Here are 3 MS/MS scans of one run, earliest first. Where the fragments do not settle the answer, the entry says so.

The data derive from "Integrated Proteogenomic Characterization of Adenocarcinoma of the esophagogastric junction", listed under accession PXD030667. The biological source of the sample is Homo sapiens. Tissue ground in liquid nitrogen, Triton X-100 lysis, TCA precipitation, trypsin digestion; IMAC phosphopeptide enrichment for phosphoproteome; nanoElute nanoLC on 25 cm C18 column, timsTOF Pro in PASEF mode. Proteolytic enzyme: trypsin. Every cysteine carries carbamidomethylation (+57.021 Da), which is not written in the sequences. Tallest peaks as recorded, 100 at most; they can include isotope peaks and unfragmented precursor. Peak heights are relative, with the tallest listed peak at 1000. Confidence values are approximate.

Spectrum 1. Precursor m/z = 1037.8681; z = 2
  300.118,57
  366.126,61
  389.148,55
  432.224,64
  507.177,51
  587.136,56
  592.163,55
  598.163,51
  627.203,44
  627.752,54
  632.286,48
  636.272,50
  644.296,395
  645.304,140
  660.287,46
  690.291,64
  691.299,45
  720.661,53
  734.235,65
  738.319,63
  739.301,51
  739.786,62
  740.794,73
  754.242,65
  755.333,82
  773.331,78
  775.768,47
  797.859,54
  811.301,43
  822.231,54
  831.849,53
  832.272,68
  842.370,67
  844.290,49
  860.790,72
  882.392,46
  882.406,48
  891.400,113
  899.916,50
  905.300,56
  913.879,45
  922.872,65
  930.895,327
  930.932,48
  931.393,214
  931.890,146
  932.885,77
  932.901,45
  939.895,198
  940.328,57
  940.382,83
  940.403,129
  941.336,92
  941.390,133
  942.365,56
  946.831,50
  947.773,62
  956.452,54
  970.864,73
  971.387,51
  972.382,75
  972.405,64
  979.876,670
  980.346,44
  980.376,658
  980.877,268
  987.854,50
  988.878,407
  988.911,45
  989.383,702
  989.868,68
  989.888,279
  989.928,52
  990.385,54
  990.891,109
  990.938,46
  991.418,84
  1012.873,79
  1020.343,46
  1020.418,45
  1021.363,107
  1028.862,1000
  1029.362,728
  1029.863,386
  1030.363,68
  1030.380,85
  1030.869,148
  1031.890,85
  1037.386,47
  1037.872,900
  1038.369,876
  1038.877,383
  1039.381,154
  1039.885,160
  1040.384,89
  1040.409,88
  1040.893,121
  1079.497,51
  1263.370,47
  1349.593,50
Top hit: ESS[+79.9663]VDSRT[+79.9663]IS[+79.9663]EPDEQR
Est. probability: 20%
Next best: ESS[+79.9663]VDS[+79.9663]RTIS[+79.9663]EPDEQR [15%]; ES[+79.9663]SVDSRT[+79.9663]IS[+79.9663]EPDEQR [10%]; ES[+79.9663]SVDS[+79.9663]RTIS[+79.9663]EPDEQR [5%]
The peaks do not settle the modification site.
Peak labels, assuming the first: 432.224 = y3, 644.296 = y5, 773.331 = y6, 940.328 = y7, 739.301 = y11++, 755.333 = y6-H2O, 842.370 = y7-H3PO4, 690.291 = y11-H3PO4++, 988.878 = precursor-H3PO4++, 1028.862 = precursor-H2O++, 1037.872 = precursor++, 645.304 = y5 M+1, 989.383 = precursor-H3PO4++ M+1, 989.888 = precursor-H3PO4++ M+2, 990.385 = precursor-H3PO4++ M+3, 1029.362 = precursor-H2O++ M+1, 1029.863 = precursor-H2O++ M+2, 1030.363 = precursor-H2O++ M+3, 1038.369 = precursor++ M+1, 1038.877 = precursor++ M+2, 1039.381 = precursor++ M+3

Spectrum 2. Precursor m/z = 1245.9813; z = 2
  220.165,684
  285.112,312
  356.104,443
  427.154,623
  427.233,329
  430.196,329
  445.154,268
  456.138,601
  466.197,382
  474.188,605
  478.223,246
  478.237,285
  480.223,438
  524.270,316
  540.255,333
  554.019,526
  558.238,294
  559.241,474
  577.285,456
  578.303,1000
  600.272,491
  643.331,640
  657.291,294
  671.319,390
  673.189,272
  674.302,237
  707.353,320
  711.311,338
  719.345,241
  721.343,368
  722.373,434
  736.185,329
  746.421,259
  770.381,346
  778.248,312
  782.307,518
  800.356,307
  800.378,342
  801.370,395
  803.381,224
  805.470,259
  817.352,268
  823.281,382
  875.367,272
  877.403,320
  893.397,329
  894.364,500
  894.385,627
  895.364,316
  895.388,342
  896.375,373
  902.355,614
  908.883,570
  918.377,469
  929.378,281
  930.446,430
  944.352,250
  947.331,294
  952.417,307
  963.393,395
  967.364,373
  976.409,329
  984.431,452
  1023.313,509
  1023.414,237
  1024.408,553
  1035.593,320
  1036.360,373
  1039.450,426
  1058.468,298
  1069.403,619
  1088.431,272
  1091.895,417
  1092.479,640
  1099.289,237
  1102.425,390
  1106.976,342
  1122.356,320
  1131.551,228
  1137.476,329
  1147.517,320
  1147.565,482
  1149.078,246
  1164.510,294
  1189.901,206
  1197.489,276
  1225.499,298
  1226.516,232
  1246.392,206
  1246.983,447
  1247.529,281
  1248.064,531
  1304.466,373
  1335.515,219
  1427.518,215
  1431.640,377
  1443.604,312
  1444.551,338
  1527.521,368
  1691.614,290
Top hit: EEDALLEN[+0.9840]GSQS[+79.9663]NESDDVSTDR
Est. probability: 40%
Next best: EEDALLENGSQ[+0.9840]S[+79.9663]NESDDVSTDR [40%]; EEDALLENGSQS[+79.9663]N[+0.9840]ESDDVSTDR [10%]
Taxon: Homo sapiens
Peak labels, assuming the first: 478.223 = y4, 577.285 = y5, 894.385 = y8, 1023.414 = y9, 1137.476 = y10, 1304.466 = y11, 1691.614 = y15, 967.364 = y17++, 445.154 = b4, 558.238 = b5, 671.319 = b6, 800.356 = b7, 674.302 = y6-H2O, 918.377 = y17-H3PO4++, 356.104 = b3-H2O, 427.154 = b4-H2O, 643.331 = a6, 895.388 = y8 M+1

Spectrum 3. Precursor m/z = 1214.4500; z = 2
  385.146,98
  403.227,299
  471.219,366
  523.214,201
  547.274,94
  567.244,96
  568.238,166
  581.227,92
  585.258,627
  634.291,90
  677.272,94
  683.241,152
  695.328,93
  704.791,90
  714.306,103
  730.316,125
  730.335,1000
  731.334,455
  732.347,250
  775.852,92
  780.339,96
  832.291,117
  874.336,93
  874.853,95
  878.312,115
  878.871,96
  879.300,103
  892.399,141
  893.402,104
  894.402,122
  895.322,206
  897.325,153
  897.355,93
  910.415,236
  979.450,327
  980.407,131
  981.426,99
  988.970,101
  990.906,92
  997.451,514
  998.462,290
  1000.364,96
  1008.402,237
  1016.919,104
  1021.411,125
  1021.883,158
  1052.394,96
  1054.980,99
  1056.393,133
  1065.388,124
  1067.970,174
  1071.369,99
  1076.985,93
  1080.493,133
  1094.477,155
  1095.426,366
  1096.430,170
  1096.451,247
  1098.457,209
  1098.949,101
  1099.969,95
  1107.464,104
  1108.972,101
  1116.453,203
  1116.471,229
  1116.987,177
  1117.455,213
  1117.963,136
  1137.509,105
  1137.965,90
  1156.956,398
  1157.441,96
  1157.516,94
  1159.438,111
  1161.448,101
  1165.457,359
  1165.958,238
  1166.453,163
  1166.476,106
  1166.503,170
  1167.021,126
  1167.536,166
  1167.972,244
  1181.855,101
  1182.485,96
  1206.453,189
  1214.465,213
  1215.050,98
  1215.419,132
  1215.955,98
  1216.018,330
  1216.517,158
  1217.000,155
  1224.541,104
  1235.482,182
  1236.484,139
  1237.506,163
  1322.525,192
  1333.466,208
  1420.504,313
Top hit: SLSNS[+79.9663]NPDISGT[+79.9663]PTS[+79.9663]PDDEVR
Est. probability: 60%
Next best: S[+79.9663]LSNSNPDISGT[+79.9663]PTS[+79.9663]PDDEVR [10%]; SLSNS[+79.9663]NPDIS[+79.9663]GTPTS[+79.9663]PDDEVR [10%]; SLS[+79.9663]NSNPDISGT[+79.9663]PTS[+79.9663]PDDEVR [10%]
The peaks do not settle the modification site.
Taxon: Homo sapiens
Peak labels, assuming the first: 403.227 = y3, 730.335 = y6, 897.325 = y7, 1420.504 = y12, 683.241 = b6, 895.322 = b8, 1008.402 = b9, 1095.426 = b10, 1333.466 = b12, 1322.525 = y12-H3PO4, 1021.883 = y18-H3PO4++, 1065.388 = y19-H3PO4++, 471.219 = b5-H3PO4, 585.258 = b6-H3PO4, 910.415 = b9-H3PO4, 997.451 = b10-H3PO4, 1235.482 = b12-H3PO4, 980.407 = a9, 1165.457 = precursor-H3PO4++, 731.334 = y6 M+1, 998.462 = b10-H3PO4 M+1, 1096.430 = b10 M+1, 1165.958 = precursor-H3PO4++ M+1, 1166.453 = precursor-H3PO4++ M+2, 1236.484 = b12-H3PO4 M+1